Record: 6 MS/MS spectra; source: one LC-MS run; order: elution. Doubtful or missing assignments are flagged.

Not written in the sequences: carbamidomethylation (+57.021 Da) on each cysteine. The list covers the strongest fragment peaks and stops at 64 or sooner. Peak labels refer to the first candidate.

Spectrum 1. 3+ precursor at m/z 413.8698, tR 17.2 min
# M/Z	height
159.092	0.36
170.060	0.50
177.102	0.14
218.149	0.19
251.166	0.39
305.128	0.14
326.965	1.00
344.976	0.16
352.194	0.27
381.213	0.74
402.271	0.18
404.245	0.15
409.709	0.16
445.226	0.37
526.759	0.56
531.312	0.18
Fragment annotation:
y4++: 251.166
y6++: 352.194
y7++: 409.709
y8++: 445.226
y9++: 526.759
immonium W: 159.092
Assignment: WYADSDIGRR at M+1, 0.99
Explained intensity: 39%; Measured neutral mass: 1238.588 Da (M+1 peak)

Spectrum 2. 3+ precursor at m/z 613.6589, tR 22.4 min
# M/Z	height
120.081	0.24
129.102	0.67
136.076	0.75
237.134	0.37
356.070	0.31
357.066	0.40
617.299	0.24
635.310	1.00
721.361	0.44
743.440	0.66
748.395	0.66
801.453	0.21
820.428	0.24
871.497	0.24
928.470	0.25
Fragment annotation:
y7: 743.440
y8: 871.497
b2: 237.134
b6: 721.361
b7: 820.428
Assignment: VHNELQVM(ox)QPSSILAR at M+1, 0.90
Explained intensity: 29%; Measured neutral mass: 1837.955 Da (M+1 peak)

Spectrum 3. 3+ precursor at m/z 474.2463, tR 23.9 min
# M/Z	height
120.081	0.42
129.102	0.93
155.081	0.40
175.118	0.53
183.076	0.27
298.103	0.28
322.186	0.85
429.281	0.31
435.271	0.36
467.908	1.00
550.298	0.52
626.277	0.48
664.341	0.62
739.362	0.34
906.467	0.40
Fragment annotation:
y1: 175.118
y2: 322.186
y3: 435.271
y4: 550.298
y5: 664.341
y7: 906.467
b2-NH3: 183.076
b3-NH3: 298.103
b6-NH3: 626.277
b7-NH3: 739.362
prec-H2O+++: 467.908
immonium F: 120.081
Assignment: QADAKELNDLFR at M+1, 0.99
Explained intensity: 79%; Measured neutral mass: 1419.717 Da (M+1 peak)

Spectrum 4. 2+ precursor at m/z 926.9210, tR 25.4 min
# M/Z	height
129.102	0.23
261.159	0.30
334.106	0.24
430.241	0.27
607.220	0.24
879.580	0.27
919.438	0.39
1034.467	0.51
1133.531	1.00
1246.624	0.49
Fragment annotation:
y4: 430.241
y9: 919.438
y10: 1034.467
y11: 1133.531
y12: 1246.624
b3: 334.106
b5: 607.220
Assignment: MSDCLLVDGNFGNPASR, 0.70; M(ox)ADCLLVDGNFGNPASR, 0.20
Measured neutral mass: 1851.827 Da

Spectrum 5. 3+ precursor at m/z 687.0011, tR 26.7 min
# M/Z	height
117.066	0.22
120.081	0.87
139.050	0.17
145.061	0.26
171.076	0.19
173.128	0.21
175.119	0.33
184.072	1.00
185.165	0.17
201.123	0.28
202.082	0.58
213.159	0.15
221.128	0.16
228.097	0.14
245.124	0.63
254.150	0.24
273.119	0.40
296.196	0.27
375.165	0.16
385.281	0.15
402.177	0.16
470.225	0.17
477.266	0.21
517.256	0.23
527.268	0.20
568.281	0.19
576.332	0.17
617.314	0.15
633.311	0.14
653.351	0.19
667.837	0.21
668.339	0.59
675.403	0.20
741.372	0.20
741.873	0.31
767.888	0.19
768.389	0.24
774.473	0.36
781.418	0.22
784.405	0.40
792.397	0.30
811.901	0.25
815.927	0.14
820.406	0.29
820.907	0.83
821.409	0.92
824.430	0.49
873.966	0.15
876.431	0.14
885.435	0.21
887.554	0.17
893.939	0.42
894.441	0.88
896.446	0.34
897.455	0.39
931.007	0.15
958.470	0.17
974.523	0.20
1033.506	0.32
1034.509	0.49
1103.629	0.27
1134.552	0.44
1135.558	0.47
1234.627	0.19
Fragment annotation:
y5: 668.339
y6: 781.418
y7: 896.446
y8: 1033.506
y8++: 517.256
y9: 1134.552
y10++: 617.314
y11++: 667.837
y12++: 741.372
y14++: 820.406
y15++: 893.939
b2: 145.061
b3: 202.082
b4: 273.119
y15-NH3++: 885.435
b3-H2O: 184.072
b5-H2O: 402.177
a2: 117.066
a4: 245.124
immonium F: 120.081
y12++ M+1: 741.873
y15++ M+1: 894.441
y7 M+1: 897.455
y9 M+1: 1135.558
Assignment: GSGAFGTFTVTHDITQYSR(me), 0.35; anything else, 0.65
Measured neutral mass: 2057.981 Da

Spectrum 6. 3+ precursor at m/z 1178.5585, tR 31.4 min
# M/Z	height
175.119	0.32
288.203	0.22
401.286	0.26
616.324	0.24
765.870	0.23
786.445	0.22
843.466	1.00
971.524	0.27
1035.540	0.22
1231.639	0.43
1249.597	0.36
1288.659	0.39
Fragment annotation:
y1: 175.119
y2: 288.203
y3: 401.286
y7: 786.445
y8: 843.466
y9: 971.524
y11: 1231.639
y11++: 616.324
y12: 1288.659
y25++: 1249.597
Assignment: GLTGFCLTANPGAAGAAYGFAEM(ox)GPYQGGQAELLR at M+1, 0.40; GLTGFCLTANPGSAGAAYGFAEMGPYQGGQAELLR at M+1, 0.20; GLTGFCLTANPGTAGAAYGFADMGPYQGGQAELLR at M+1, 0.15; GLTGFCLTANP(ox)GAAGAAYGFAEMGPYQGGQAELLR at M+1, 0.10
Measured neutral mass: 3532.654 Da (M+1 peak)

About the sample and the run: Experimental condition: material: biological traces on historical clothing; extract: SDS-PAGE single band, trypsin digest. The sample was digested using trypsin. Analysis was carried out on Orbitrap Astral.